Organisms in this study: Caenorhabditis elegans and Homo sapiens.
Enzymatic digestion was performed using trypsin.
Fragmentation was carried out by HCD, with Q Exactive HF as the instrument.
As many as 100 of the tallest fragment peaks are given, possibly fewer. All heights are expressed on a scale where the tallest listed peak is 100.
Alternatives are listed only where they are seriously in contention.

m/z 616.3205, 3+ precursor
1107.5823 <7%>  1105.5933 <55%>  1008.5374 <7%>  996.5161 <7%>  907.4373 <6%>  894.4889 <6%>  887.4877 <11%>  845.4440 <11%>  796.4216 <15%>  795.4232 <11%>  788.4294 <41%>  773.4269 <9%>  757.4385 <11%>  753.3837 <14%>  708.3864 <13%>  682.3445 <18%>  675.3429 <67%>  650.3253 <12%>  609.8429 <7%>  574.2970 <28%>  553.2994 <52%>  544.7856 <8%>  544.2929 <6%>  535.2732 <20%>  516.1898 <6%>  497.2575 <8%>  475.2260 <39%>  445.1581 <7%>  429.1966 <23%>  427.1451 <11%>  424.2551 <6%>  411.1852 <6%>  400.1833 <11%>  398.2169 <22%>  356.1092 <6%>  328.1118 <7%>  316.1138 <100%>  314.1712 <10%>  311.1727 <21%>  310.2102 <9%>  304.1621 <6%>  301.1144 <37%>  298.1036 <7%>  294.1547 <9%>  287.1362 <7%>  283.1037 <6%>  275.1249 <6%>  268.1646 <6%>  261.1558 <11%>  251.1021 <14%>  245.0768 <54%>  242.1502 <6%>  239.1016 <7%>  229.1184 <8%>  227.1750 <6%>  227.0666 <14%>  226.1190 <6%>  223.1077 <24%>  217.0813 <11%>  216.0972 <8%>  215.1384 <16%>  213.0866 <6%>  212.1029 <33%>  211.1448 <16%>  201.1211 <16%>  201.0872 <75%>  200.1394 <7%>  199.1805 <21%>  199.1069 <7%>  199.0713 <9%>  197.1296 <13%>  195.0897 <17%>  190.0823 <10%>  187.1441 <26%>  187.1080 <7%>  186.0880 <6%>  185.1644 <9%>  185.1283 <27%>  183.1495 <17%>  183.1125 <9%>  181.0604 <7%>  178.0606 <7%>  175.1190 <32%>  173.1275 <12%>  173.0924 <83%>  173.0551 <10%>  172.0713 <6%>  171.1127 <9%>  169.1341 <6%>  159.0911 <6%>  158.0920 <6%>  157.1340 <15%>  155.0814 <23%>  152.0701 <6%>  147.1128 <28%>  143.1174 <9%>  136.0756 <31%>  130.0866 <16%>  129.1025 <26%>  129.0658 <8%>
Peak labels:
129.1025	y1-H2O+
130.0866	y1-NH3+
147.1128	y1+
173.0924	a2+
201.0872	b2+
261.1558	y2+
298.1036	b3-H2O+
311.1727	int(PNV)
314.1712	int(EAL)
316.1138	b3+
398.2169	y3+
424.2551	int(IPNV)
427.1451	b4-H2O+
429.1966	int(DEAL)
445.1581	b4+
516.1898	b5+
535.2732	y4+
544.7856	y9-NH3++
553.2994	y9++
609.8429	y10++
682.3445	y5+
708.3864	int(PNVLFH)
795.4232	y6+
894.4889	y7+
1008.5374	y8+
1105.5933	y9+
Possible identities:
#1 AEDEALIPNVLFHHNK: secure, 99%
Elemental formula: C83H127N23O25 | Matched intensity: 39% | Backbone bonds with an ion: 14 of 15 | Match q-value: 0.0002 | From protein: VWFA domain-containing protein (vwa-8, Q19346) | Protein positions: 686-701